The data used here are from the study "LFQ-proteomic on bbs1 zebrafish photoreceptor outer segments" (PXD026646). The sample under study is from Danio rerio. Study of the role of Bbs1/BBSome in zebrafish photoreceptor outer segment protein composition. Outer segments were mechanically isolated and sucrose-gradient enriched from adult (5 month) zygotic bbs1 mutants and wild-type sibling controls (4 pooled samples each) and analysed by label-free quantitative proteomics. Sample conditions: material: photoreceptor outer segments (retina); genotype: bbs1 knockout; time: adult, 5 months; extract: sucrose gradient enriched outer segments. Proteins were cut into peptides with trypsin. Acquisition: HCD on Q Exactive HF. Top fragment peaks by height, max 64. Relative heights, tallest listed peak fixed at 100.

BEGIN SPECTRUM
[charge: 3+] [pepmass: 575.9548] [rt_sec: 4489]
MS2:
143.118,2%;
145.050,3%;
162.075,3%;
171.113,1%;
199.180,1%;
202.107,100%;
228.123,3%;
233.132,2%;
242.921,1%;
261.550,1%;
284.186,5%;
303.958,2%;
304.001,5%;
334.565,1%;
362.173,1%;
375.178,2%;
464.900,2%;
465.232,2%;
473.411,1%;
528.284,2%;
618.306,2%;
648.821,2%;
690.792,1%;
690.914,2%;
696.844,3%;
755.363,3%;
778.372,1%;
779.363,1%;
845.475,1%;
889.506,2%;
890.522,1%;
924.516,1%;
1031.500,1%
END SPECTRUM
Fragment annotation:
m/z 618.306: y5
m/z 755.363: y6 +H
m/z 1031.500: y8 +YL
m/z 696.844: y11²⁺ +PTY
m/z 778.372: y12²⁺ +Y
m/z 171.113: b2 +GL
m/z 143.118: a2
Best candidate: GLYPTYYLHLDNEK [90%]
Precursor error: +0.9 ppm | Explained intensity: 8% | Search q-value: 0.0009 | Protein: Uncharacterized protein tulp1b (tulp1b, A0AC58JWS1) | Species: Danio rerio